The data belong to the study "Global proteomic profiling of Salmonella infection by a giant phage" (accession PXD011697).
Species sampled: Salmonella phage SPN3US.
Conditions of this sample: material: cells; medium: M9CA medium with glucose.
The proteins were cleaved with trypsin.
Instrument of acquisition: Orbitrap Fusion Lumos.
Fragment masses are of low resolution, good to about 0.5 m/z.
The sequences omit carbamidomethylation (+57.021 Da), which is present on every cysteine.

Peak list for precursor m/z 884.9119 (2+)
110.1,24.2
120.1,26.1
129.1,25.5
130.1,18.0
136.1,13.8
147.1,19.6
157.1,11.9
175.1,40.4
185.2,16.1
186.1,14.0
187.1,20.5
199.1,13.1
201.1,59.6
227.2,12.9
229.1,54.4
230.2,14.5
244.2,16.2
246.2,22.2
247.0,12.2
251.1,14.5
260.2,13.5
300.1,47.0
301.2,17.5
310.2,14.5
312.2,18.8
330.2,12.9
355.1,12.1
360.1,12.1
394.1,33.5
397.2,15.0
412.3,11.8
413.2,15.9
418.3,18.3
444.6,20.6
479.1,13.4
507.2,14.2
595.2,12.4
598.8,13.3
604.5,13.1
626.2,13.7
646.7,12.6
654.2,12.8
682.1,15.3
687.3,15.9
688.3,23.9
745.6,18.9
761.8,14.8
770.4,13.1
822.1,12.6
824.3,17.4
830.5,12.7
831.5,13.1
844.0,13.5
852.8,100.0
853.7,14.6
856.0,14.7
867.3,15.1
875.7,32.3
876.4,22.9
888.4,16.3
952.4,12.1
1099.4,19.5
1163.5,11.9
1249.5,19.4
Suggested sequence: FMDLVFQHM(+15.99)ADTAAR
Confidence: firm, 99%
Modifications: oxidation on M9
Formula: C77H117N21O23S2
Theoretical neutral mass: 1767.8073 Da
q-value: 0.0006
Observed mass: 1767.809 Da
Stretches of unproven order: F1-D3, F6-Q7, H8-D11, T12-A13
Ions assigned:
175.1 y_1
246.2 y_2
418.3 y_4
888.4 y_8
1163.5 y_10
688.3 y_12++
394.1 b_3
507.2 b_4
157.1 y_1-H2O
229.1 y_2-NH3
300.1 y_3-NH3
251.1 a_2
875.7 prec-H2O++
110.1 Imm-H